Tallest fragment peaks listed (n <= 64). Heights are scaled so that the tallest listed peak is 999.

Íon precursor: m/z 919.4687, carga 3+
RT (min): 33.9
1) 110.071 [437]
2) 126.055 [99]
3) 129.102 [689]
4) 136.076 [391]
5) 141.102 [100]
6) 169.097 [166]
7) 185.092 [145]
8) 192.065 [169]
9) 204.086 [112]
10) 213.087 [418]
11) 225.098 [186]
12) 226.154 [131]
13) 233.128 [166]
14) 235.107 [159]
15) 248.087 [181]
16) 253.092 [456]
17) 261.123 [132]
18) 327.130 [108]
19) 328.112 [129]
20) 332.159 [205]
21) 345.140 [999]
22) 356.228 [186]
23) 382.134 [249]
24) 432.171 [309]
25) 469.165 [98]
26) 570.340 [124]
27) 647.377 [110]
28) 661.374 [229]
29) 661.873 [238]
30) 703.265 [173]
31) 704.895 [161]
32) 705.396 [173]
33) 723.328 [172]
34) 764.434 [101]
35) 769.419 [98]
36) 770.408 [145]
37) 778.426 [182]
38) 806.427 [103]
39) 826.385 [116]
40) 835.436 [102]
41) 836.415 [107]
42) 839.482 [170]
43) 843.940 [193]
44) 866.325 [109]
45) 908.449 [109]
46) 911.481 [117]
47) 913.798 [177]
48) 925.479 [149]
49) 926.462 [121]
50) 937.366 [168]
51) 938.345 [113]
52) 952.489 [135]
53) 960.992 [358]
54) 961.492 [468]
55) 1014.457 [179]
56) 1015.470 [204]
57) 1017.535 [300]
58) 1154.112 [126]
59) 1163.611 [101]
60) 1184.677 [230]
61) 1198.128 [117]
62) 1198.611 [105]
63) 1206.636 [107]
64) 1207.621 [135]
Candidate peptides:
1) KPIVREFKADHSFMYAIKYSPDN - high
Formula: C127H190N32O35S
Explained intensity: 62%
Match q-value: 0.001
Organism: Diaphorina citri
Precursor neutral mass: 2755.384 Da
Order taken from the database: K1-P2, I3-D10, K18-Y19, D22-N23
Peak labels:
mz,ion
248.087,y2
345.140,y3
432.171,y4
723.328,y6
836.415,y7
226.154,b2
1184.677,b10
661.374,b11²⁺
704.895,b12²⁺
778.426,b13²⁺
843.940,b14²⁺
925.479,b15²⁺
960.992,b16²⁺
1017.535,b17²⁺
1206.636,b20²⁺
327.130,y3-H2O
328.112,y3-NH3
769.419,b13-H2O²⁺
835.436,b14-NH3²⁺
952.489,b16-NH3²⁺
1154.112,b19-H2O²⁺
1198.128,b20-NH3²⁺
913.798,precursor-NH3³⁺
185.092,SP internal
213.087,PD internal
225.098,HS internal
235.107,SF internal
253.092,DH internal
110.071,immonium H
136.076,immonium Y
661.873,b11²⁺ M+1
705.396,b12²⁺ M+1
961.492,b16²⁺ M+1

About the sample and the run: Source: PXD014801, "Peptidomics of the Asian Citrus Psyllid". Material from Diaphorina citri was analysed. Peptides extracted with phenol, chloroform/methanol or TCA/acetone methods, separated by centrifugal ultrafiltration, desalted, and analysed by high-resolution LC-MS/MS on an Orbitrap Fusion Lumos. No digest: the peptides were measured without adding a protease. Acquisition was done on Orbitrap Fusion Lumos.